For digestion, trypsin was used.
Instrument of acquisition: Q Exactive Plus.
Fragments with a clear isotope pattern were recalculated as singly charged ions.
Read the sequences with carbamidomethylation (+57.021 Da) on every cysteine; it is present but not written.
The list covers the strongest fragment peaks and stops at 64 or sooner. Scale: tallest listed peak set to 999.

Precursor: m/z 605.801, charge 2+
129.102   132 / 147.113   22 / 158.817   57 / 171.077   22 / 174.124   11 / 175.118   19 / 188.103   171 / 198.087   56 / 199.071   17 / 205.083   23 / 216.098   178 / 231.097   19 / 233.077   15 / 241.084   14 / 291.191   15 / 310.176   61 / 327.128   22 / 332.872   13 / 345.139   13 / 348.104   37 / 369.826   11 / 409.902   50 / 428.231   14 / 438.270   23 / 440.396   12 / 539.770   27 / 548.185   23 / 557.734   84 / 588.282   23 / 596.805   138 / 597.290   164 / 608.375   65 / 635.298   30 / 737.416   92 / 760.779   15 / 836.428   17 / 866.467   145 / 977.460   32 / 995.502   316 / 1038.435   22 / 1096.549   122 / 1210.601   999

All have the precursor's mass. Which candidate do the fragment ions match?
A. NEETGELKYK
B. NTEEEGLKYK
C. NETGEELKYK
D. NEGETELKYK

Pick B, NTEEEGLKYK. Matched b and y ions: 5 for A, 10 for B, 6 for C and 4 for D.

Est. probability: 99%
Interpreted peaks: y8 = 995.502, b2 = 216.098, a2 = 188.103, prec-NH3++ = 597.290, y7 = 866.467, y1-H2O = 129.102, y9 = 1096.549, y6 = 737.416, y5 = 608.375, y2 = 310.176, b2-H2O = 198.087, y9-H2O++ = 539.770, y3 = 438.270, y1 = 147.113, b3-H2O = 327.128, int(TE) = 231.097, b2-NH3 = 199.071, b3 = 345.139